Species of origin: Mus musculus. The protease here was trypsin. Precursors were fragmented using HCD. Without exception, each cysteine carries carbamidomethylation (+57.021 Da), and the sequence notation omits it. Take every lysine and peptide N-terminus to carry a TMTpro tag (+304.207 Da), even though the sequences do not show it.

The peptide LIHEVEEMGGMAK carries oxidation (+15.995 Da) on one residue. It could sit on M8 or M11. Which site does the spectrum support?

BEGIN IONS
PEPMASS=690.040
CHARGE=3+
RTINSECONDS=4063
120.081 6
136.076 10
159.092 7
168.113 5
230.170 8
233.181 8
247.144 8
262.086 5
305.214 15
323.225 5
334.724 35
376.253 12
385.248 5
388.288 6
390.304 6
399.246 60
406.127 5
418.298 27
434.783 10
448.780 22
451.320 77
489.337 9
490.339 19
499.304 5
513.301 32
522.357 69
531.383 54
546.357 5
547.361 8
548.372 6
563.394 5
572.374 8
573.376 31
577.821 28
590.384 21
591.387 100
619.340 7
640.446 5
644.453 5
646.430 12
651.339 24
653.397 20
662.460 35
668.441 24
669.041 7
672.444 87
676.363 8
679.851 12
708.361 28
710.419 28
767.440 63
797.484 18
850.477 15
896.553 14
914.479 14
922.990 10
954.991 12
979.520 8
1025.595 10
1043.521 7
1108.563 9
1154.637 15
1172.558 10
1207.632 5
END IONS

The location is M8: LIHEVEEM(ox)GGMAK. The evidence from b10^2 at 708.361, y4 at 710.419 and y5 at 767.440 fits M8 and not M11.

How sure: 0.99
Annotation: {"int(M(ox)GG)": 262.086, "cleaved tag": 305.214, "b3^2": 334.724, "a1": 390.304, "b4^2": 399.246, "int(EEM(ox))": 406.127, "b1": 418.298, "b5^2": 448.780, "y1": 451.320, "b6^2": 513.301, "y2": 522.357, "b2": 531.383, "b7^2": 577.821, "a3": 640.446, "b8^2": 651.339, "y3": 653.397, "b3": 668.441, "b9^2": 679.851, "b10^2": 708.361, "y4": 710.419, "y5": 767.440, "b4": 797.484, "y6-CH4SO": 850.477, "b5": 896.553, "y6": 914.479, "y7-CH4SO": 979.520, "b6": 1025.595, "y7": 1043.521, "y8-CH4SO": 1108.563, "b7": 1154.637, "y8": 1172.558, "y9-CH4SO": 1207.632}